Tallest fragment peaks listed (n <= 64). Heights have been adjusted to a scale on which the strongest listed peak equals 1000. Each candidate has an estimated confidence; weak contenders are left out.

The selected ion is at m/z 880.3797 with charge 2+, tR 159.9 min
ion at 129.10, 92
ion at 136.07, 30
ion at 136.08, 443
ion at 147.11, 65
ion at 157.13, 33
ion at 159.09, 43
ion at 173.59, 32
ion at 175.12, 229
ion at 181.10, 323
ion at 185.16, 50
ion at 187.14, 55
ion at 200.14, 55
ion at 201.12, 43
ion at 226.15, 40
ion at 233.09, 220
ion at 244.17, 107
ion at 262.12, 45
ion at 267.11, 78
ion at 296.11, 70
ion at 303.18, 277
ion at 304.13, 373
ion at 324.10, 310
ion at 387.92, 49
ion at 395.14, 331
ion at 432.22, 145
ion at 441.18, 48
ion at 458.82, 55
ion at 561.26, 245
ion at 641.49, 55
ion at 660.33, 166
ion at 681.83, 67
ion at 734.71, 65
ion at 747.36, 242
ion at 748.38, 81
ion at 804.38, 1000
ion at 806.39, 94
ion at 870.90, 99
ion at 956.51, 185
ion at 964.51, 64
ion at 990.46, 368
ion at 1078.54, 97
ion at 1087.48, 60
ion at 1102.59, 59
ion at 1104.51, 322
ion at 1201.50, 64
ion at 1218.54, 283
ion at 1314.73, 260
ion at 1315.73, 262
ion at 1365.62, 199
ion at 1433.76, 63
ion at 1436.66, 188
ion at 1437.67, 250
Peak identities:
175.12  y1 +R
303.18  y2 +Q
432.22  y3 +E
561.26  y4 +E
660.33  y5 +V
747.36  y6 +S
804.38  y7 +G
990.46  y8 +W
1104.51  y9 +N
1218.54  y10 +N
1365.62  y11 +F
1436.66  y12 +A
324.10  b2 +YC[+57.0215]
395.14  b3 +A
1087.48  y9-NH3
296.11  a2
262.12  internal FN
136.08  immonium Y
159.09  immonium W
1437.67  y12+i
Interpretation: YC[+57.0215]AFNNWGSVEEQR
Conf.: firm, 99%
Mods: carbamidomethylation on C2
Monoisotopic mass: 1758.7420 Da
Intensity explained: 62%
Backbone bonds with an ion: 12 of 13
Protein: GTPase IMAP family member 5 (GIMAP5, Q96F15)
Measured neutral mass: 1758.745 Da

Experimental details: Species: Homo sapiens. The sample: material: peripheral blood mononuclear cell nuclear extract; treatment: none (nuclear proteome); extract: nuclear extract, FASP digest; method: label-free, SAX fractionation; fraction: SAX pH 8. Cleavage enzyme: trypsin. The fragments were produced by HCD.